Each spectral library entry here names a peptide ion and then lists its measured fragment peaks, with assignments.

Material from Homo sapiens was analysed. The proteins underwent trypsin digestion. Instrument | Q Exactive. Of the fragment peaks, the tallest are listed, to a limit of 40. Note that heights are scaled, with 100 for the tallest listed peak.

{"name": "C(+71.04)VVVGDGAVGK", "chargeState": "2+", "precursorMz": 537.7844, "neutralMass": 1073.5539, "masses": [70.066, 72.081, 84.045, 84.081, 86.097, 101.071, 102.055, 104.017, 110.071, 129.102, 130.086, 136.076, 141.102, 147.058, 147.113, 169.097, 175.090, 175.119, 181.097, 200.103, 204.134, 230.077, 242.149, 246.127, 274.121, 290.146, 294.181, 303.202, 373.190, 400.182, 431.262, 499.250, 519.253, 520.242, 603.309, 702.377, 801.445, 1055.545, 1057.492, 1073.532], "heights": [23, 23, 10, 20, 62, 9, 9, 44, 22, 32, 10, 37, 9, 20, 19, 16, 12, 20, 11, 12, 14, 8, 7, 100, 46, 8, 10, 12, 18, 9, 12, 8, 10, 8, 20, 15, 16, 11, 7, 11], "label": ["", "imm. V", "", "imm. K-17", "", "", "", "", "", "y1-18", "y1-17", "", "", "a1", "y1", "", "", "", "", "", "y2", "int. GDG", "", "a2", "b2", "", "", "y3", "b3", "", "y5", "", "", "", "y7", "y8", "y9", "", "", ""]}
Estimated confidence: high, 99%

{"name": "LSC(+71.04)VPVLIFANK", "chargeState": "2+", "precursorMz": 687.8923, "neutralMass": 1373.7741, "masses": [70.066, 72.081, 84.081, 86.097, 101.071, 102.055, 104.017, 104.053, 110.071, 120.081, 129.102, 136.075, 147.058, 147.113, 169.097, 169.133, 173.128, 175.119, 191.118, 197.128, 201.123, 219.112, 228.133, 246.126, 252.133, 255.170, 256.129, 270.144, 310.212, 317.175, 332.194, 341.218, 357.158, 369.212, 375.167, 389.250, 423.297, 479.261, 712.467, 901.549], "heights": [21, 29, 7, 100, 7, 7, 6, 5, 6, 29, 14, 15, 25, 10, 5, 5, 15, 9, 11, 8, 23, 20, 5, 12, 19, 6, 7, 26, 11, 7, 5, 10, 22, 12, 6, 7, 6, 10, 8, 21], "label": ["imm. P", "imm. V", "imm. K-17", "imm. L/I", "", "", "", "", "", "imm. F", "y1-18", "", "", "y1", "", "int. VP-28", "a2", "", "int. FA-28", "int. VP", "b2", "int. FA", "", "", "", "", "", "", "int. PVL", "", "y3", "", "b3-18", "", "b3", "", "int. PVLI", "y4", "", "y8"]}
Estimated confidence: high, 99%